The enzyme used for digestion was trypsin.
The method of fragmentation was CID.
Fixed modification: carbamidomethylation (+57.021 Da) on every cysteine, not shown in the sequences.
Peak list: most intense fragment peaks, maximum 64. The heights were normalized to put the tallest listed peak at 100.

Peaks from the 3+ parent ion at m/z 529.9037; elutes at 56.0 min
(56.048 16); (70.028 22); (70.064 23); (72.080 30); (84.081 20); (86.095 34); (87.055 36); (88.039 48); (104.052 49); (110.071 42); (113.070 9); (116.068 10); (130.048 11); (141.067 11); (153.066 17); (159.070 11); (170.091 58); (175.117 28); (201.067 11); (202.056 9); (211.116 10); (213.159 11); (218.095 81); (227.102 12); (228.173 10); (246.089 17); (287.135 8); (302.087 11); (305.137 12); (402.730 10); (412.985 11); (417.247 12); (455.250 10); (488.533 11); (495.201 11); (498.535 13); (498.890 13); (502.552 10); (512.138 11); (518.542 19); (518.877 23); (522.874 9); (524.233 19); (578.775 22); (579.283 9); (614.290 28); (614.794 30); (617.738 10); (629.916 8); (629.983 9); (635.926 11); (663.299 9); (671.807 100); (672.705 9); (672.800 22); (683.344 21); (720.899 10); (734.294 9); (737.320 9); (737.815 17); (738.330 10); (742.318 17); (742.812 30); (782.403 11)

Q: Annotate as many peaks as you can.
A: 175.117 is y1; 417.247 is y3; 683.344 is y5; 782.403 is y6; 578.775 is y9 2+; 614.290 is y10 2+; 671.807 is y11 2+; 737.320 is y12 2+; 246.089 is b2; 287.135 is y2-NH3; 663.299 is y11-NH3 2+; 87.055 is a1; 218.095 is a2; 524.233 is parent-NH3 3+; 72.080 is immonium V; 86.095 is immonium L/I; 88.039 is immonium D; 104.052 is immonium M; 110.071 is immonium H; 614.794 is y10 2+ M+1

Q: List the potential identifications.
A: NMDADQMVHEIER
Probability: 99%
Competing matches: -

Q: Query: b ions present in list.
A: b2.

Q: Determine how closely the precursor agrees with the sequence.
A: +4.7 ppm, based on a calculated m/z of 529.9012.

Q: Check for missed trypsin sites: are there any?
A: No missed sites.

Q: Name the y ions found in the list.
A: y1, y3, y5, y6, y9, y10, y11 and y12.